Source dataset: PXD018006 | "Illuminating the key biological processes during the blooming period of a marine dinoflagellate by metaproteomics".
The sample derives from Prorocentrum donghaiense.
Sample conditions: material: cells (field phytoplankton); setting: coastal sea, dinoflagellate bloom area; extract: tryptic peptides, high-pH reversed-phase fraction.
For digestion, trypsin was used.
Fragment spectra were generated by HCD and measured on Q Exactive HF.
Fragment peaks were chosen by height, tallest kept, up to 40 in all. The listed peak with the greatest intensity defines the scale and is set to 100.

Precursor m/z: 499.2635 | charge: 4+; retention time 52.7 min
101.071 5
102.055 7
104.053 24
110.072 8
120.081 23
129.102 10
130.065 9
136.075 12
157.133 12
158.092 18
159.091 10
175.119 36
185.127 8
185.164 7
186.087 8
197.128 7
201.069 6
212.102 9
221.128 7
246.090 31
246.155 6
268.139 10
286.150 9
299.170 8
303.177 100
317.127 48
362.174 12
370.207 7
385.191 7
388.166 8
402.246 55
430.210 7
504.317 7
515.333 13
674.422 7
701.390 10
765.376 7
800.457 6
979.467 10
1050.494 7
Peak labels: 175.12: y1 +R, 246.16: y2 +A, 303.18: y3 +G, 402.25: y4 +V, 515.33: y5 +L, 701.39: y7 +GE, 800.46: y8 +V, 246.09: b2 +MN, 317.13: b3 +A, 430.21: b4 +I, 158.09: y1-NH3, 286.15: y3-NH3, 157.13: internal AI-CO, 185.13: internal AI, 186.09: internal NA, 212.10: internal PN, 299.17: internal NAI, 370.21: internal NAIA, 102.06: immonium E, 104.05: immonium M, 110.07: immonium H
Leading candidate: MNAIAPNLTHMVGELVGAR [99%]
Chemical formula: C85H144N26O25S2
Precursor error: +0.6 ppm
Intensity explained: 72%
Protein match: Nop domain-containing protein (PCOR1329_LOCUS70477, A0ABN9WY98)
Residues the ladder does not order: M1-N2, A5-M11, G13-E14